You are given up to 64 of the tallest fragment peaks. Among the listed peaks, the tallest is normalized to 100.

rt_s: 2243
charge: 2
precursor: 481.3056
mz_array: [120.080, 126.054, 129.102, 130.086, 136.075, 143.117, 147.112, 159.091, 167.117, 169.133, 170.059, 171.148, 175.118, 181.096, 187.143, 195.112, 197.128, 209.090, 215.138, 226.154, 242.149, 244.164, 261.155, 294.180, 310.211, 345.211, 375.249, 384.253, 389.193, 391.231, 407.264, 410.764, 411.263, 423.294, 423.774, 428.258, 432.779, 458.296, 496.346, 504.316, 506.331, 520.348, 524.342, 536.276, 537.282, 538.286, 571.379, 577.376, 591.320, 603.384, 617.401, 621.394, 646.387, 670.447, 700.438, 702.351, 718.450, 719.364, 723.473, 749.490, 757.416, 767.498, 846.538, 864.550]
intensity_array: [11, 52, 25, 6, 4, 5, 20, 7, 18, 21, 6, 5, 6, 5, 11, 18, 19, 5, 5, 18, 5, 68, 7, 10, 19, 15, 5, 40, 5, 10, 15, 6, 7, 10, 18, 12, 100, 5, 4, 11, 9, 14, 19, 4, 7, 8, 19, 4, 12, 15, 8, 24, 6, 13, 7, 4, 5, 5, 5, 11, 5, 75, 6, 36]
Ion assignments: 147.112 = y1 +K, 244.164 = y2 +P, 345.211 = y3 +T, 458.296 = y4 +L, 571.379 = y5 +L, 670.447 = y6 +V, 767.498 = y7 +P, 384.253 = y7++, 864.550 = y8 +P, 432.779 = y8++, 195.112 = b2 +PP, 391.231 = b4 +PV, 504.316 = b5 +L, 617.401 = b6 +L, 718.450 = b7 +T, 129.102 = y1-H2O, 130.086 = y1-NH3, 226.154 = y2-H2O, 749.490 = y7-H2O, 375.249 = y7-H2O++, 846.538 = y8-H2O, 423.774 = y8-H2O++, 700.438 = b7-H2O, 167.117 = a2, 169.133 = int PV-CO, 187.143 = int LT-CO, 197.128 = int PV, 215.138 = int LT, 294.180 = int PPV, 310.211 = int PVL, 407.264 = int PPVL, 423.294 = int PVLL, 520.348 = int PPVLL, 524.342 = int PVLLT, 621.394 = int PPVLLT
First choice: PPPVLLTPK
Probability correct: 99%
Modified residues: none | Calculated monoisotopic mass: 960.6008 Da | Error: -4.3 ppm | Matched intensity: 75% | Cleavages seen: 8 of 8 | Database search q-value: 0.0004 | Species: Homo sapiens | Measured neutral mass: 960.597 Da | Termini: one end was not made by the enzyme

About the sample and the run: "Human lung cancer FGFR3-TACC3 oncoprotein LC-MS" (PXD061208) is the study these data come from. The origin of the sample is Homo sapiens. The sample: strain: A549; material: cell lysate immunoprecipitate; genotype: FGFR3 overexpression; extract: anti-FLAG immunoprecipitation. The sample was digested using trypsin. MS2 spectra: HCD, acquired on Orbitrap Exploris 480.